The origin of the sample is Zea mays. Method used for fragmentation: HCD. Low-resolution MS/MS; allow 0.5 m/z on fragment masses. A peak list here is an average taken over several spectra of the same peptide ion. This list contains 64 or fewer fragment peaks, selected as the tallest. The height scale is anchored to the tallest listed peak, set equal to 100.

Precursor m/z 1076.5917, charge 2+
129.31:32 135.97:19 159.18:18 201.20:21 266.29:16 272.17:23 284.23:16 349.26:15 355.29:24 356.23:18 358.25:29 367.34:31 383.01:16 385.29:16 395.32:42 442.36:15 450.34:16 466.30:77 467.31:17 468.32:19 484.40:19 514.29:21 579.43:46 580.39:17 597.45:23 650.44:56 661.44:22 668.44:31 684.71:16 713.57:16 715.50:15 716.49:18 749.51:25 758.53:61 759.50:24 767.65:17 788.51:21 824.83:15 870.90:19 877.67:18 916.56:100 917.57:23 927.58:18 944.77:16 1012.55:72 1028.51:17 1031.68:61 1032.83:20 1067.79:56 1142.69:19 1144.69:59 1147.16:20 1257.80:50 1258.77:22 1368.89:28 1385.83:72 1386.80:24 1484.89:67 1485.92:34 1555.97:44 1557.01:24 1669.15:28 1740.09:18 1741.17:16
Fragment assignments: {"358.25": "y4", "514.29": "y5 +R", "661.44": "y6 +F", "758.53": "y7 +P", "916.56": "y9 +GT", "1031.68": "y10 +D", "1144.69": "y11 +L", "1257.80": "y12 +L", "1385.83": "y13 +Q", "1484.89": "y14 +V", "1555.97": "y15 +A", "1669.15": "y16 +L", "1740.09": "y17 +A", "870.90": "y17++", "1012.55": "y20++ +PSV", "484.40": "b5", "597.45": "b6 +L", "668.44": "b7 +A", "767.65": "b8 +V", "129.31": "y1-H2O", "1368.89": "y13-NH3", "395.32": "b4-H2O", "466.30": "b5-H2O", "579.43": "b6-H2O", "650.44": "b7-H2O", "749.51": "b8-H2O", "877.67": "b9-H2O", "385.29": "a4", "1067.79": "precursor-H2O++", "467.31": "b5-H2O isotope", "580.39": "b6-H2O isotope", "759.50": "y7 isotope", "917.57": "y9 isotope", "1032.83": "y10 isotope", "1258.77": "y12 isotope", "1386.80": "y13 isotope", "1485.92": "y14 isotope", "1557.01": "y15 isotope", "1741.17": "y17 isotope"}
Best candidate: EPSVALAVQLLDGTPFRPGGK (firm)
Modified residues: none; Explained intensity: 76%; Bonds covered: 14 of 20; Order taken from the database: P2-V4, G13-T14, P18-K21